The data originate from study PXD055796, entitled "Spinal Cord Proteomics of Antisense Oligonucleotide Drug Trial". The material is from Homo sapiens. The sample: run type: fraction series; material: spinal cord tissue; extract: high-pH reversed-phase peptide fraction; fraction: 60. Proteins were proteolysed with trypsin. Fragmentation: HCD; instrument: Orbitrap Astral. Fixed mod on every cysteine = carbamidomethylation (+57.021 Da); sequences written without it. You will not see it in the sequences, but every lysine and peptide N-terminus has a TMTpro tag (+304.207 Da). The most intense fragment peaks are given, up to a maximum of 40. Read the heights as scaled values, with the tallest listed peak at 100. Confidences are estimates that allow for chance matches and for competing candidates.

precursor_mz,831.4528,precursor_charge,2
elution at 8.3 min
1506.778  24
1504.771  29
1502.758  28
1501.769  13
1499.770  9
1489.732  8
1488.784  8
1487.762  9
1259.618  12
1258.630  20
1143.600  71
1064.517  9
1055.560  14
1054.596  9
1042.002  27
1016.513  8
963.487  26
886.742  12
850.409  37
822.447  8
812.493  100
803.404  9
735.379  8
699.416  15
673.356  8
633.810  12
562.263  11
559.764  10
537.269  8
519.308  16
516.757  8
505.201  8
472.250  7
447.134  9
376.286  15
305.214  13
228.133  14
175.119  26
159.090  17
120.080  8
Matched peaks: 175.119 y1 | 699.416 y6 | 812.493 y7 | 1143.600 y10 | 1258.630 y11 | 519.308 b2 | 735.379 b4 | 850.409 b5 | 963.487 b6 | 1487.762 b11 | 472.250 y4-NH3 | 376.286 a1 | 822.447 precursor-H2O 2+ | 228.133 LN internal | 447.134 DSED internal | 305.214 intact tag
Sequences that fit:
* VDSEDLPLNISR [95%]
Precursor mass error: -2.8 ppm; Bonds covered: 6 of 11; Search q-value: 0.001; Cleavage: one end was not made by the enzyme